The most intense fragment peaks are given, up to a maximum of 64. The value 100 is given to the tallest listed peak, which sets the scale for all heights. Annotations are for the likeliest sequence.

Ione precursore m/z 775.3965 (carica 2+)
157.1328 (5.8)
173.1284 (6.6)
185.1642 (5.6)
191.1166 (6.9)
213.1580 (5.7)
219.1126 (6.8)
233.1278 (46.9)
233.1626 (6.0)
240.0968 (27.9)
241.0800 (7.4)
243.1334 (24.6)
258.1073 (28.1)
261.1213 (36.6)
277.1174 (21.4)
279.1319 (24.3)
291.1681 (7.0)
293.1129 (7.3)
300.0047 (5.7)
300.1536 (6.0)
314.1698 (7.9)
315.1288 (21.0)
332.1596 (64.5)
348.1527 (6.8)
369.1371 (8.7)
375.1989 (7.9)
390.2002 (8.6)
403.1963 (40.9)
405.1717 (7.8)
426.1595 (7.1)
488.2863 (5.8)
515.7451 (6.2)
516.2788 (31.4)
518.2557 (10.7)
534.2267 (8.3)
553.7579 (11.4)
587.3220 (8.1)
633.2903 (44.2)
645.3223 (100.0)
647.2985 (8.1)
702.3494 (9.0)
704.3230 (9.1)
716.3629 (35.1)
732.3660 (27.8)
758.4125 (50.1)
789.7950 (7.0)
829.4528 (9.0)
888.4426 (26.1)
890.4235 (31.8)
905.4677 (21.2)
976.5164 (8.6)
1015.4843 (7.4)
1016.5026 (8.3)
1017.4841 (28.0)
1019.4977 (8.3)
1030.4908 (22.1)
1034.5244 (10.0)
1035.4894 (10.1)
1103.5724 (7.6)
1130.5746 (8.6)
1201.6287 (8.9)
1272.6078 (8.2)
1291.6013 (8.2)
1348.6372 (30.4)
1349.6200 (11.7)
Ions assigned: nothing assigned
Best match: unknown

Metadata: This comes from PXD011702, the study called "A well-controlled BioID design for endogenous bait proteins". Source species: Homo sapiens. Sample details: strain: HCT116; material: cells; treatment: doxorubicin and biotin; dose: doxorubicin 1 µM; biotin 50 µM; time: 24 h; medium: McCoy's 5A with dialyzed FBS; extract: streptavidin enrichment of biotinylated proteins. Digestion: trypsin. Acquisition was done on Q Exactive. Fragment m/z values are singly charged equivalents where a charge could be assigned, and as recorded otherwise.